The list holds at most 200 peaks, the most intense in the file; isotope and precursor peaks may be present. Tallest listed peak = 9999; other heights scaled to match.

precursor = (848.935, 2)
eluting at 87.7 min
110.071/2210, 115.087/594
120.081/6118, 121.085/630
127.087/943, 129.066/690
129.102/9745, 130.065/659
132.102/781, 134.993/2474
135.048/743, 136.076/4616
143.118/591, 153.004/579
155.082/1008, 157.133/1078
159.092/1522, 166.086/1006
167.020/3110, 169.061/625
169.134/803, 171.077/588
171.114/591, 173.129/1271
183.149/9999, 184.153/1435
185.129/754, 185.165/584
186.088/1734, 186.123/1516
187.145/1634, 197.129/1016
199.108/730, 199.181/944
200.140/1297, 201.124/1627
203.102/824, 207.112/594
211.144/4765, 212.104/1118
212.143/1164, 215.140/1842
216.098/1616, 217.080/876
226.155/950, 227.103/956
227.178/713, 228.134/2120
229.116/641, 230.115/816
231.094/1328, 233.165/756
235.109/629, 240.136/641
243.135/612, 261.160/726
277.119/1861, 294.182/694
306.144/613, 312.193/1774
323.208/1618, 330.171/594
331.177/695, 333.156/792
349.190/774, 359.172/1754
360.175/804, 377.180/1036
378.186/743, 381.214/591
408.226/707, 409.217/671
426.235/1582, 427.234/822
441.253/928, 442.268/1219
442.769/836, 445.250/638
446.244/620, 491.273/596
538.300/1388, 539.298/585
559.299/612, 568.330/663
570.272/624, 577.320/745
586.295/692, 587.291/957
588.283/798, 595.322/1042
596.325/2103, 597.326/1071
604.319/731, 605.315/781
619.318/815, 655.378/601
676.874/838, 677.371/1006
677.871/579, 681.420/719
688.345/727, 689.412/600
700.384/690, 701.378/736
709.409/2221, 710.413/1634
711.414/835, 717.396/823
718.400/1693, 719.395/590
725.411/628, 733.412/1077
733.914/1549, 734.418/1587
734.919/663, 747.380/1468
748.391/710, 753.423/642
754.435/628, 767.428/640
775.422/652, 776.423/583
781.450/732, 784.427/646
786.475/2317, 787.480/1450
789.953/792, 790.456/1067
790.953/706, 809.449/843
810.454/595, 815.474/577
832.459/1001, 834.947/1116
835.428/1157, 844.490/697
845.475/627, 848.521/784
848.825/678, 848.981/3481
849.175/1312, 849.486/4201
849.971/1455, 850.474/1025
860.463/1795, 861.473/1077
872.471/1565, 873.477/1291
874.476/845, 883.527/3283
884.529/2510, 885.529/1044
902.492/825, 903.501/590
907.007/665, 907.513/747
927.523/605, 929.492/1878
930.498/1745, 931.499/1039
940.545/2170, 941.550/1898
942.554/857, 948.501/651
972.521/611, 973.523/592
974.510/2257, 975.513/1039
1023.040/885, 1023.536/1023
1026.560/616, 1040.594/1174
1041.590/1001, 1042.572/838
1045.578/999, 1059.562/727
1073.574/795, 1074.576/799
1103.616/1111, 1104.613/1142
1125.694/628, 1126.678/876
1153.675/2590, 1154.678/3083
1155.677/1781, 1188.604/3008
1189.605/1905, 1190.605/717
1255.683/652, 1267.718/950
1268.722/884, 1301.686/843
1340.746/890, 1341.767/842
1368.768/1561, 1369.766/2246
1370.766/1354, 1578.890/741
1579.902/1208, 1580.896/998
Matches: {"SLRFDGALNVDLTEF": 0.90}
Mods: none
Calculated mass: 1695.8468 Da
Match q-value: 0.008
Neutral mass: 1695.855 Da
Residues whose order the peaks leave open: S1-L2, R3-D5, G6-A7, T13-E14
Annotation: 120.081: Imm-F; 1188.604: b11; 974.510: b9; 1189.605: b11 isotope; 277.119: y2-H2O; 860.463: b8; 201.124: b2; 747.380: b7; 173.129: a2; 861.473: b8 isotope; 975.513: b9 isotope; 166.086: y1; 1045.578: a10; 1301.686: b12; 619.318: b5; 1074.576: b10 isotope; 1073.574: b10; 1190.605: b11 2nd isotope; 586.295: b11-NH3++; 121.085: Imm-F isotope

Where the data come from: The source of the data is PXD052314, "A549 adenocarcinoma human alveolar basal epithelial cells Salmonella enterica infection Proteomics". Organisms in this study: Escherichia coli and Homo sapiens. Experimental condition: strain: A549; material: cells. Note that the peptides were measured with no protease digestion. Acquisition details: instrument Orbitrap Exploris 480, fragmentation HCD.